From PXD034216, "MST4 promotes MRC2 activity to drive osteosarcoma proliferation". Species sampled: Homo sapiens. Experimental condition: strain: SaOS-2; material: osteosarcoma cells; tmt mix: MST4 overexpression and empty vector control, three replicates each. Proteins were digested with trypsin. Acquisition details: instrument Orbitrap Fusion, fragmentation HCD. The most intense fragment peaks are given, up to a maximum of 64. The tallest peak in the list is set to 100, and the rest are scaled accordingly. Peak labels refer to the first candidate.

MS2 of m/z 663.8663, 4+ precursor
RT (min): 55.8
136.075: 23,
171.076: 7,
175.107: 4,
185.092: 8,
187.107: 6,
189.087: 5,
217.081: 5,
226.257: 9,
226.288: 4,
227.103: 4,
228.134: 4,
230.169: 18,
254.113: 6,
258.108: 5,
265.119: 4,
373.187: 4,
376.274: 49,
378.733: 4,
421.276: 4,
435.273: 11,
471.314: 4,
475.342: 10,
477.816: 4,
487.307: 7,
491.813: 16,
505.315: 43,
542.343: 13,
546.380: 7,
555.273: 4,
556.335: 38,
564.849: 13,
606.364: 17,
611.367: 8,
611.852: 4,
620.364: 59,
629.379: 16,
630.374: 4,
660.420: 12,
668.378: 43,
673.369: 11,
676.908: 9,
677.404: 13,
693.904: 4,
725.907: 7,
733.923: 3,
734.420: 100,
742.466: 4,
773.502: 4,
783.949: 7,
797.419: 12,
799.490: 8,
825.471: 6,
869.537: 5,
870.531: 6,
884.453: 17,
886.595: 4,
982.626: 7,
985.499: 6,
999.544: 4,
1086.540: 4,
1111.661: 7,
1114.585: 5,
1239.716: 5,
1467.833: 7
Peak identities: immonium Y 136.075, int(TS-H2O) 171.076, int(TS) 189.087, int(SE) 217.081, intact tag 230.169, int(QE) 258.108, y1 376.274, b4++ 378.733, b5++ 435.273, y2-H2O 487.307, b6++ 491.813, y2 505.315, b7++ 556.335, b8-NH3++ 611.852, b8++ 620.364, y3 668.378, b9++ 676.908, b10-NH3++ 725.907, b10++ 734.420, b11++ 783.949, y4 797.419, b12-H2O++ 825.471, b5 869.537, y5 884.453, b6 982.626, y6 985.499, y7 1086.540, b7 1111.661, b8 1239.716, b10 1467.833
Putative peptide: (+229.16)-RIQEIIEQLDVTTSEYEK(+229.16), 99%
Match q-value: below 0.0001
Protein: 60 kDa heat shock protein, mitochondrial (HSPD1, P10809)
Position in protein: 370-387
Observed mass: 2651.436 Da
Order not fixed by the main ion series: R1-E4